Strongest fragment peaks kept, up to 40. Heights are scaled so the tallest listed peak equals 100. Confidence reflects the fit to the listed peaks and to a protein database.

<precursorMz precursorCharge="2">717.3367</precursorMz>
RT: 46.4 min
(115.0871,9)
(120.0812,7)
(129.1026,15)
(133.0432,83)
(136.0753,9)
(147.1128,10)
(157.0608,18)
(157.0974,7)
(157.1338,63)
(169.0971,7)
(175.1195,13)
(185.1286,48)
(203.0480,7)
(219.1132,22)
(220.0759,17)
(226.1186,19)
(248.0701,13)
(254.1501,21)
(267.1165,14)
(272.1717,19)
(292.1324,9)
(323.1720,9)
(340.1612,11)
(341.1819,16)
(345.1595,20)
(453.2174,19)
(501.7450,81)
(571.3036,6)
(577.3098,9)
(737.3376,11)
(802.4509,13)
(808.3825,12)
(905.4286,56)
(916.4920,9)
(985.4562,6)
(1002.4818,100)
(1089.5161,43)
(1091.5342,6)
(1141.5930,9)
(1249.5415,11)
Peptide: ALC(+57.02)SPPAC(+57.02)SAFPR (prob. 99%)
Chemical formula: C61H96N18O18S2; Calculated mass: 1432.6591 Da; Precursor mass error: -0.2 ppm; Bond coverage: 9 of 12; Neutral mass: 1432.659 Da
Matched peaks:
120.0812	immonium F
133.0432	immonium C(cam)
157.1338	a2
169.0971	internal PA
175.1195	y1
185.1286	b2
219.1132	internal AF
220.0759	internal C(+57.02)S-CO
248.0701	internal C(+57.02)S
272.1717	y2
345.1595	b3
453.2174	y8²⁺
501.7450	y9²⁺
577.3098	y5
737.3376	y6
808.3825	y7
905.4286	y8
985.4562	y9-NH3
1002.4818	y9
1089.5161	y10
1249.5415	y11

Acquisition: Taxonomy: Homo sapiens. Sample conditions: material: colon tissue; method: LC-MS/MS, Q Exactive HF. Protein cleavage by trypsin. Fragmentation mode: HCD.